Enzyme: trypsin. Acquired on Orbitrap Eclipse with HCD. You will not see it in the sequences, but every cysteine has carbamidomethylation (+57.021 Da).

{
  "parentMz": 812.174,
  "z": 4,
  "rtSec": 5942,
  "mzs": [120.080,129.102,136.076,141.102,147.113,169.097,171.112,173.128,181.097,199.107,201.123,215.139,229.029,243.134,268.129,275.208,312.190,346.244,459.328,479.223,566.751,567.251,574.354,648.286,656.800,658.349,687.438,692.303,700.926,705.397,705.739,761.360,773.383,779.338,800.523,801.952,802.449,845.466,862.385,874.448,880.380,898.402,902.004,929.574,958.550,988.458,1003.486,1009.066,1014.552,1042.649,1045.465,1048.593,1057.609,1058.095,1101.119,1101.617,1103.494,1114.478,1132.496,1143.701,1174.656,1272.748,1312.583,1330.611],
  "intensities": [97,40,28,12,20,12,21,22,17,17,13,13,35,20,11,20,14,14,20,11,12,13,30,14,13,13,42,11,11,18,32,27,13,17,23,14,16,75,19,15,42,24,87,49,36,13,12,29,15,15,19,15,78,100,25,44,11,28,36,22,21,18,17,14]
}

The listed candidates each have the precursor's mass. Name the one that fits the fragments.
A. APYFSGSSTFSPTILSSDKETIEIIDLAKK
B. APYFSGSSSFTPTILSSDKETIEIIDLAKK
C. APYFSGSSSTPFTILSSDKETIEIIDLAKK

Candidate A, APYFSGSSTFSPTILSSDKETIEIIDLAKK.

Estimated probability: 98%
Fragment assignments:
m/z 120.080: immonium F
m/z 129.102: y1-H2O
m/z 136.076: immonium Y
m/z 141.102: a2
m/z 147.113: y1
m/z 169.097: b2
m/z 171.112: internal PT-CO
m/z 173.128: internal LS-CO
m/z 181.097: internal PT-H2O
m/z 199.107: internal PT
m/z 201.123: internal LS
m/z 215.139: internal TI
m/z 243.134: internal IE
m/z 275.208: y2
m/z 312.190: internal PTI
m/z 346.244: y3
m/z 459.328: y4
m/z 479.223: b4
m/z 574.354: y5
m/z 687.438: y6
m/z 692.303: b7-H2O
m/z 700.926: y12^2+
m/z 705.397: y19^3+
m/z 779.338: b8-H2O
m/z 800.523: y7
m/z 801.952: y14^2+
m/z 802.449: y14^2+ isotope
m/z 845.466: y15^2+
m/z 880.380: b9-H2O
m/z 898.402: b9
m/z 902.004: y16^2+
m/z 929.574: y8
m/z 958.550: y17^2+
m/z 1009.066: y18^2+
m/z 1042.649: y9
m/z 1045.465: b10
m/z 1048.593: y19-H2O^2+
m/z 1057.609: y19^2+
m/z 1101.119: y20^2+
m/z 1101.617: y20^2+ isotope
m/z 1114.478: b11-H2O
m/z 1132.496: b11
m/z 1143.701: y10
m/z 1174.656: y21^2+
m/z 1272.748: y11
m/z 1312.583: b13-H2O
m/z 1330.611: b13